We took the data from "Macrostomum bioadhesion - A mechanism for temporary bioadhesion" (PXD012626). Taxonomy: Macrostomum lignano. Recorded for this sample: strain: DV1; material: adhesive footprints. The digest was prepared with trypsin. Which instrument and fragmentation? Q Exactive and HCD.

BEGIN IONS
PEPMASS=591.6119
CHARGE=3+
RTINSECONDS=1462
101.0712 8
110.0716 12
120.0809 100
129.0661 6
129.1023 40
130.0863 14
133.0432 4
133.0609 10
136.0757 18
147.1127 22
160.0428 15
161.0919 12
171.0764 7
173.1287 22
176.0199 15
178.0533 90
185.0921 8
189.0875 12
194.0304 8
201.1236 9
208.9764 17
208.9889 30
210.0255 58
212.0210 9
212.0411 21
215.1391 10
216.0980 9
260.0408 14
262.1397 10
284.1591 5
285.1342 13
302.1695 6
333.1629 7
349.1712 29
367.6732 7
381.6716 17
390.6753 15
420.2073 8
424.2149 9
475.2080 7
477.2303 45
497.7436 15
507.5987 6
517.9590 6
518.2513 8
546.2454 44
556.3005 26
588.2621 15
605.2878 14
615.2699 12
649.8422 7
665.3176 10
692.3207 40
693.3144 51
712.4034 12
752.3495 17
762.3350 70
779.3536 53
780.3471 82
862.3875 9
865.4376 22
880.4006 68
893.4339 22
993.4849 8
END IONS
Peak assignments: y1 +K at 147.1127 | y2 +D at 262.1397 | y3 +S at 349.1712 | y4 +A at 420.2073 | y5 +G at 477.2303 | y6 +Q at 605.2878 | y7 +S at 692.3207 | y8 +S at 779.3536 | y9 +T at 880.4006 | y10 +I at 993.4849 | b4 at 475.2080 | b5 +A at 546.2454 | b6 +F at 693.3144 | b7 +S at 780.3471 | b7(2+) at 390.6753 | b8 +I at 893.4339 | b9(2+) +T at 497.7436 | y1-H2O at 129.1023 | y1-NH3 at 130.0863 | y6-NH3 at 588.2621 | y9-H2O at 862.3875 | b7-H2O at 762.3350 | b7-H2O(2+) at 381.6716 | a1 at 133.0432 | a5 at 518.2513 | a6 at 665.3176 | a7 at 752.3495 | a8 at 865.4376 | internal GA at 129.0661 | internal TS-CO at 161.0919 | internal TS-H2O at 171.0764 | internal SI-CO at 173.1287 | internal TS at 189.0875 | internal SI at 201.1236 | internal IT at 215.1391 | internal SQ at 216.0980 | internal SIT-H2O at 284.1591 | internal SIT at 302.1695 | imm. Q at 101.0712 | imm. F at 120.0809
Best candidate: C(+57.02)RSAAFSITSSQGASDK, very strong
Chemical formula: C71H117N23O28S
Observed mass: 1771.814 Da